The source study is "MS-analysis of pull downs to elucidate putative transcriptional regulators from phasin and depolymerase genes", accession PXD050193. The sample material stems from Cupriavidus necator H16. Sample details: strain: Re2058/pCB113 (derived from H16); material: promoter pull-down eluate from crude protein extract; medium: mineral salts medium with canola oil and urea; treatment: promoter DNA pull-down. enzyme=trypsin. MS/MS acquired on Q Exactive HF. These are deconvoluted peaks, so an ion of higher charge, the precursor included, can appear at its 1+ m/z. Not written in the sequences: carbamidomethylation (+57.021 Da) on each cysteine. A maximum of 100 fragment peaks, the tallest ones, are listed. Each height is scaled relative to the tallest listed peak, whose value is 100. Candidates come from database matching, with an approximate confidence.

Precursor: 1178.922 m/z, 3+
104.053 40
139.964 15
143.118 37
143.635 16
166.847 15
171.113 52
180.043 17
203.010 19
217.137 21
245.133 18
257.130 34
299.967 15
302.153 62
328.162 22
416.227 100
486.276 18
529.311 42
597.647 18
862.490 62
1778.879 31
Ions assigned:
- y4, 416.227
- y5, 529.311
- y8, 862.490
- y18, 1778.879
- b2, 171.113
- b3, 302.153
- b5, 486.276
- a2, 143.118
- internal-ML-CO, 217.137
- internal-ML, 245.133
- internal-AANA, 328.162
- immonium M, 104.053
Rank 1: AVMLAANAIM(ox)AGDAEIVVAGGQENMSAAPHVLPGSR
Estimated confidence: 50%
Could also be: AVMLAANAIMAGDAEIVVAGGQENM(ox)SAAPHVLPGSR 5%
Same sequence; the site is what is uncertain.